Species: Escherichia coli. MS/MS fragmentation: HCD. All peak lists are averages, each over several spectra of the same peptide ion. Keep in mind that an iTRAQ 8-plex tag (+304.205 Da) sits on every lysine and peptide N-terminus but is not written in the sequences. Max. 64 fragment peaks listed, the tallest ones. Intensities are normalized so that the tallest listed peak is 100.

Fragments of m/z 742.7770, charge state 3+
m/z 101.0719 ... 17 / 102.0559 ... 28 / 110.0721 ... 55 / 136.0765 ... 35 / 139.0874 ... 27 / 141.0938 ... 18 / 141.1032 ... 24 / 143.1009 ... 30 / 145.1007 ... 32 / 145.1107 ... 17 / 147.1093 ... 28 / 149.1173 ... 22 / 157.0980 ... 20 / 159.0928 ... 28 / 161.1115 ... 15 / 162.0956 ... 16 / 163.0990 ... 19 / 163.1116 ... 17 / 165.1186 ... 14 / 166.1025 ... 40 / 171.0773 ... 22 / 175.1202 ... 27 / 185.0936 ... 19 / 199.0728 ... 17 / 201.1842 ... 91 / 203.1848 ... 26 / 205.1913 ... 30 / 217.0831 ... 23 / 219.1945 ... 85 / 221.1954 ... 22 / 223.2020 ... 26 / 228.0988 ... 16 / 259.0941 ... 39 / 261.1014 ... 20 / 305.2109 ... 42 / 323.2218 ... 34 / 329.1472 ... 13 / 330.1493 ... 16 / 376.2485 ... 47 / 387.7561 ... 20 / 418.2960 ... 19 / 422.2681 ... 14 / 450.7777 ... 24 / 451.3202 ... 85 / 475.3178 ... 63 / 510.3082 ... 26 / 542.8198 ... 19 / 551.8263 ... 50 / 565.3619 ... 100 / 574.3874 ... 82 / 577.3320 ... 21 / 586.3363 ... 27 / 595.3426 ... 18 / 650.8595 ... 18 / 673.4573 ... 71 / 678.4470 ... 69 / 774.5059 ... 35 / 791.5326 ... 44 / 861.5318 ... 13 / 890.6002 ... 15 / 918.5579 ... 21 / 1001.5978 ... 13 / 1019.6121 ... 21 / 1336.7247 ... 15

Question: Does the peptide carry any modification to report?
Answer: No, nothing to report.

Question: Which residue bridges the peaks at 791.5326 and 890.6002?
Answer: Subtraction gives 99.0676, which matches the residue mass of valine (V) (99.0684).

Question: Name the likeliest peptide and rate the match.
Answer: AVVVTSGTTSEVLLNK
Chance of being right: 98%

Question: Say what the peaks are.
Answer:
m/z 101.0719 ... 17 unassigned / 102.0559 ... 28 imm(E) / 110.0721 ... 55 unassigned / 136.0765 ... 35 unassigned / 139.0874 ... 27 unassigned / 141.0938 ... 18 unassigned / 141.1032 ... 24 unassigned / 143.1009 ... 30 unassigned / 145.1007 ... 32 unassigned / 145.1107 ... 17 unassigned / 147.1093 ... 28 unassigned / 149.1173 ... 22 unassigned / 157.0980 ... 20 unassigned / 159.0928 ... 28 unassigned / 161.1115 ... 15 unassigned / 162.0956 ... 16 unassigned / 163.0990 ... 19 unassigned / 163.1116 ... 17 unassigned / 165.1186 ... 14 unassigned / 166.1025 ... 40 unassigned / 171.0773 ... 22 unassigned / 175.1202 ... 27 unassigned / 185.0936 ... 19 unassigned / 199.0728 ... 17 unassigned / 201.1842 ... 91 unassigned / 203.1848 ... 26 unassigned / 205.1913 ... 30 unassigned / 217.0831 ... 23 unassigned / 219.1945 ... 85 unassigned / 221.1954 ... 22 unassigned / 223.2020 ... 26 unassigned / 228.0988 ... 16 unassigned / 259.0941 ... 39 unassigned / 261.1014 ... 20 unassigned / 305.2109 ... 42 whole tag / 323.2218 ... 34 unassigned / 329.1472 ... 13 unassigned / 330.1493 ... 16 unassigned / 376.2485 ... 47 b1 / 387.7561 ... 20 y4-NH3^2 / 418.2960 ... 19 unassigned / 422.2681 ... 14 unassigned / 450.7777 ... 24 unassigned / 451.3202 ... 85 y1 / 475.3178 ... 63 b2 / 510.3082 ... 26 unassigned / 542.8198 ... 19 unassigned / 551.8263 ... 50 unassigned / 565.3619 ... 100 y2 / 574.3874 ... 82 b3 / 577.3320 ... 21 unassigned / 586.3363 ... 27 unassigned / 595.3426 ... 18 unassigned / 650.8595 ... 18 unassigned / 673.4573 ... 71 b4 / 678.4470 ... 69 y3 / 774.5059 ... 35 b5 / 791.5326 ... 44 y4 / 861.5318 ... 13 b6 / 890.6002 ... 15 y5 / 918.5579 ... 21 b7 / 1001.5978 ... 13 b8-H2O / 1019.6121 ... 21 b8 / 1336.7247 ... 15 b11

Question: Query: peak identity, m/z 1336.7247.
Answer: The signal at m/z 1336.7247 corresponds to b11, namely the first 11 residues (AVVVTSGTTSE), charge 1+.